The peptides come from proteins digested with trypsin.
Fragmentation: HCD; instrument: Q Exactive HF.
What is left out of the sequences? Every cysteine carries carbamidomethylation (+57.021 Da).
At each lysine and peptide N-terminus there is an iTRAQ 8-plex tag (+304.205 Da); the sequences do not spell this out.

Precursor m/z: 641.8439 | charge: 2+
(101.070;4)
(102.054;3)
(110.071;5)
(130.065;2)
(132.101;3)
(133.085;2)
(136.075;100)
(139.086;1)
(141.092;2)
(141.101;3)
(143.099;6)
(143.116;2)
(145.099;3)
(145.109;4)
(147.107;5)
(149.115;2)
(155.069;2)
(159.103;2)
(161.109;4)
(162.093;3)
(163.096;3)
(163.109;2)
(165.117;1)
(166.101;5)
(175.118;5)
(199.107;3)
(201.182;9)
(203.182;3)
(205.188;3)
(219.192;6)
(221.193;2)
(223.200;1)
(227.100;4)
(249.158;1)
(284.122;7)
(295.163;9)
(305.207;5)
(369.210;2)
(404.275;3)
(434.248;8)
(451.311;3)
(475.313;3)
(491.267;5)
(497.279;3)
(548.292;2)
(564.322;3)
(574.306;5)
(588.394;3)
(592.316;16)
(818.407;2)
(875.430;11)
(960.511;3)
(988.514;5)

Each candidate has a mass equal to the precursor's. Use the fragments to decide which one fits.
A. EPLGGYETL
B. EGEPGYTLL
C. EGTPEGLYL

C, namely EGTPEGLYL.

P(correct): 0.99
Peak assignments:
- 102.054: imm E
- 132.101: y1
- 136.075: imm Y
- 199.107: int TP
- 227.100: int PE
- 284.122: int PEG
- 295.163: y2
- 305.207: cleaved tag
- 434.248: b1
- 491.267: b2
- 564.322: a3
- 574.306: b3-18
- 592.316: b3
- 818.407: b5
- 875.430: b6
- 960.511: a7
- 988.514: b7